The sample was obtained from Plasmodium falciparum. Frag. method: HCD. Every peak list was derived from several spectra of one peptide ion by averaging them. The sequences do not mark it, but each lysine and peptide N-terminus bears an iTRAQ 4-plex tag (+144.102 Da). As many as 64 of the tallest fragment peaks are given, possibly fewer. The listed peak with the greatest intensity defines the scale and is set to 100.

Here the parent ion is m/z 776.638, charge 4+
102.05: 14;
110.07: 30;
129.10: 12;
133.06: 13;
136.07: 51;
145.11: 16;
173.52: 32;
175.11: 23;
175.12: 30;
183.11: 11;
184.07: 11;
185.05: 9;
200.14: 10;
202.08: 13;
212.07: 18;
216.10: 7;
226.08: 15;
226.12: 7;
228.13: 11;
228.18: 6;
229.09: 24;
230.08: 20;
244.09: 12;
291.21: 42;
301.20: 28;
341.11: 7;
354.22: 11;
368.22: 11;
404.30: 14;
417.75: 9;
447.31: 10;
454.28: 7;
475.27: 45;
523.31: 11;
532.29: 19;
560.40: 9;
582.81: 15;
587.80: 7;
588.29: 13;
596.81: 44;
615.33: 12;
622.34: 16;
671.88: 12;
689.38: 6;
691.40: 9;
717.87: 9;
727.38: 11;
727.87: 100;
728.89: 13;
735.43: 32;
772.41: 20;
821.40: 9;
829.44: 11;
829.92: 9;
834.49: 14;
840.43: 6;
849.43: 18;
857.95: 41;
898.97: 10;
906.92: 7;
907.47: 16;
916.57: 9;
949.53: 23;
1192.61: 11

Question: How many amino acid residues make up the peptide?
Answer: It contains 24 residues.

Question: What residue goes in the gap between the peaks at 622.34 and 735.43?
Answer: The interval measures 113.09 and matches leucine or isoleucine (L/I), residue mass 113.08.

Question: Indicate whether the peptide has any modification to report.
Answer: Yes, the peptide carries phosphorylation on S16.

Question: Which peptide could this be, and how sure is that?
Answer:
1. RSYALVDNEVGNSNIS[Phospho]DEENIIKR (confidence 98%)

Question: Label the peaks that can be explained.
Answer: 102.05 = immonium E | 136.07 = immonium Y | 145.11 = intact tag | 175.12 = y1 | 184.07 = int. NS-18 | 200.14 = int. NI-28 | 202.08 = int. NS | 216.10 = int. NE-28 | 226.08 = int. NE-18 | 228.13 = int. NI | 230.08 = int. DN | 244.09 = int. NE | 368.22 = b5(2+) | 417.75 = b6(2+) | 447.31 = y2 | 475.27 = b7(2+) | 523.31 = y7(2+) | 532.29 = b8(2+) | 560.40 = y3 | 587.80 = b9-18(2+) | 588.29 = b9-17(2+) | 596.81 = b9(2+) | 615.33 = y9-98(2+) | 622.34 = b4 | 671.88 = y10-98(2+) | 728.89 = y11-98(2+) | 735.43 = b5 | 772.41 = y12-98(2+) | 821.40 = y12(2+) | 829.44 = y13-98(2+) | 834.49 = b6 | 857.95 = y14-98(2+) | 906.92 = y14(2+) | 907.47 = y15-98(2+) | 916.57 = y6 | 949.53 = b7 | 1192.61 = b9

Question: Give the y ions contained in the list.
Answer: y1, y2, y3, y6, y7, y12 and y14.